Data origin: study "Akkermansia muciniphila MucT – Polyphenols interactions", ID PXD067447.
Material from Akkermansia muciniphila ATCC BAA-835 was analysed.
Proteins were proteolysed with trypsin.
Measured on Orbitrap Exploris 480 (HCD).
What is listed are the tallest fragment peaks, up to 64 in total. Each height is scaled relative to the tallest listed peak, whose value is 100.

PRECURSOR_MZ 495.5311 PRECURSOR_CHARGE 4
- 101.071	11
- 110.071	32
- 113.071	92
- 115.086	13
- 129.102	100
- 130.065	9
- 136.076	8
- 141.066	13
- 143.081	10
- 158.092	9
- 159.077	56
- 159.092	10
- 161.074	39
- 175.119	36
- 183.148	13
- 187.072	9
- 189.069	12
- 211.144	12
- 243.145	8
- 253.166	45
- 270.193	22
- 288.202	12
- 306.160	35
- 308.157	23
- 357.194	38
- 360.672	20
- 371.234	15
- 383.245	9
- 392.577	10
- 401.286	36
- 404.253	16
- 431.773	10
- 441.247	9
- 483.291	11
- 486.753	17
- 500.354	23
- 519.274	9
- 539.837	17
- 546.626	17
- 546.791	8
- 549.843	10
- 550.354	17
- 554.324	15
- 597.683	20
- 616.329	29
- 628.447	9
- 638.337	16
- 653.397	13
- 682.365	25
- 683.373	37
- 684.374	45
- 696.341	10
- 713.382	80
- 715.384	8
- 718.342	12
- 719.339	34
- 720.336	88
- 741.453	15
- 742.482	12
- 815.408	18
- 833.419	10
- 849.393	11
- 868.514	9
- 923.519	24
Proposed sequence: GMPTNKLVSKPLPPDLGSK (prob. 0.90)
Chemical formula: C88H151N23O26S
Mass error: +1.6 ppm
Cleavages seen: 6 of 18
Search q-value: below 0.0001
Protein: Uncharacterized protein (Amuc_0174, B2ULX4)
Protein's organism: Akkermansia muciniphila
Observed mass: 1978.095 Da
Order not shown by the fragments: G1-M2, P3-K10, P11-L12, L16-K19
Annotation: y1-H2O (129.102), a2 (161.074), b2 (189.069), y7(2+) (357.194), y4 (404.253), y5 (519.274), y17(3+) (597.683), y6 (616.329), y7 (713.382), y9 (923.519)